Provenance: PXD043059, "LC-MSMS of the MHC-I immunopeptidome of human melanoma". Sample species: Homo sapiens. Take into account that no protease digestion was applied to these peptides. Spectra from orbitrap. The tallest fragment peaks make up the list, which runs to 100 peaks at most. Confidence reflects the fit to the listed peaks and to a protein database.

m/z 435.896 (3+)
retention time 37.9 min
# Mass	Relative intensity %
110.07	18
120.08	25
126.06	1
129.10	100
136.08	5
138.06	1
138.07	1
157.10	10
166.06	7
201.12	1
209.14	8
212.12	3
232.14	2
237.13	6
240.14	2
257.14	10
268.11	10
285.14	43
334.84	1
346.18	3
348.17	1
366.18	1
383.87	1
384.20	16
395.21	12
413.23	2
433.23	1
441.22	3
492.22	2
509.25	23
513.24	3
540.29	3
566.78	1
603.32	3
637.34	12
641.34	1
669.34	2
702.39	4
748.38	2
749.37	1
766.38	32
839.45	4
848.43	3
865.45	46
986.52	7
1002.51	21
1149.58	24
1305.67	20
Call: GVFHVEKNGRY 99%
Modified residues: none
Theoretical neutral mass: 1304.6626 Da
Matched intensity: 89%
Bond coverage: 7 of 10
From protein: CD44 antigen (CD44, P16070)
Species: Homo sapiens
Residues whose order the peaks leave open: G1-V2, G9-Y11
Peak annotations:
| m/z | ion |
|---|---|
| 110.07 | imm. H |
| 120.08 | imm. F |
| 129.10 | a2 |
| 136.08 | imm. Y |
| 157.10 | b2 |
| 209.14 | internal HV-CO |
| 237.13 | internal HV |
| 257.14 | internal FH-CO |
| 285.14 | internal FH |
| 334.84 | y8+++ |
| 383.87 | y9+++ |
| 384.20 | internal VFH |
| 395.21 | y3 |
| 413.23 | a4 |
| 433.23 | y7++ |
| 441.22 | b4 |
| 492.22 | y4-NH3 |
| 509.25 | y4 |
| 540.29 | b5 |
| 566.78 | y9-NH3++ |
| 637.34 | y5 |
| 641.34 | a6 |
| 669.34 | b6 |
| 748.38 | y6-H2O |
| 766.38 | y6 |
| 848.43 | y7-NH3 |
| 865.45 | y7 |
| 1002.51 | y8 |
| 1149.58 | y9 |
| 1305.67 | precursor |